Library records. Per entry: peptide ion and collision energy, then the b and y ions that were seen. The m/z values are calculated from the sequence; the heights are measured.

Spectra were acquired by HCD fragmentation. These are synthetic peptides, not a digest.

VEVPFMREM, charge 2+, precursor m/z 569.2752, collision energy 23
150.058 5 y1+
229.118 57 b2+
328.187 24 b3+
405.685 29 y6++
435.202 2 y3+
455.220 25 y7++
566.242 3 y4+
713.311 4 y5+
810.364 100 y6+
909.432 18 y7+
1038.475 2 y8+

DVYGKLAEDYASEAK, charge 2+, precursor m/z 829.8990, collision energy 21
147.113 13 y1+
218.150 33 y2+
347.193 6 y3+
378.166 7 b3+
434.225 15 y4+
435.187 15 b4+
505.262 7 y5+
563.282 24 b5+
612.809 6 y11++
641.320 47 y12++
668.325 51 y6+
676.366 44 b6+
722.851 100 y13++
747.404 29 b7+
772.386 42 y14++
783.352 32 y7+
876.446 33 b8+
912.395 34 y8+
983.432 79 y9+
991.473 43 b9+
1096.516 78 y10+
1225.573 7 b11+
1281.632 6 y12+
1312.606 6 b12+
1512.685 6 b14+

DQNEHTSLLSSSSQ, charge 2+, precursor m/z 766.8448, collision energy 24
147.076 60 y1+
234.108 79 y2+
244.093 13 b2+
321.140 26 y3+
408.173 22 y4+
495.205 49 y5+
519.746 18 b9++
563.262 21 b10++
606.778 7 b11++
608.289 19 y6+
624.237 7 b5+
650.294 6 b12++
693.810 6 b13++
721.373 3 y7+
725.285 10 b6+
812.317 10 b7+
925.401 42 b8+
1038.485 100 b9+
1125.517 37 b10+
1212.549 14 b11+
1289.597 4 y12+
1299.581 15 b12+
1386.613 9 b13+

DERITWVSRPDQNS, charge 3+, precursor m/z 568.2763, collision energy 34
106.050 41 y1+
201.093 2 b3++
220.093 11 y2+
245.077 16 b2+
308.158 6 b5++
348.151 1 y3+
401.178 20 b3+
402.186 3 y7++
450.732 2 b7++
494.248 2 b8++
514.262 14 b4+
560.231 3 y5+
572.299 32 b9++
615.310 53 b5+
620.825 24 b10++
678.339 100 b11++
716.332 3 y6+
729.876 1 y12++
742.368 77 b12++
799.390 30 b13++
801.389 55 b6+
803.364 29 y7+
900.457 6 b7+
902.433 6 y8+
987.489 1 b8+

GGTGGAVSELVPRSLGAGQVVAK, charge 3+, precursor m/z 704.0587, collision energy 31
115.050 1 b2+
147.113 19 y1+
216.098 17 b3+
218.150 33 y2+
273.119 11 b4+
317.218 22 y3+
330.141 2 b5+
401.178 6 b6+
416.287 7 y4+
500.246 13 b7+
543.325 2 y11++
591.851 30 y12++
601.367 5 y6+
634.833 2 b14++
672.404 2 y7+
691.375 4 b15++
729.425 12 y8+
805.965 100 y16++
847.945 5 b19++
897.479 4 b20++
929.541 3 y10+
1182.695 7 y12+
1381.743 2 b15+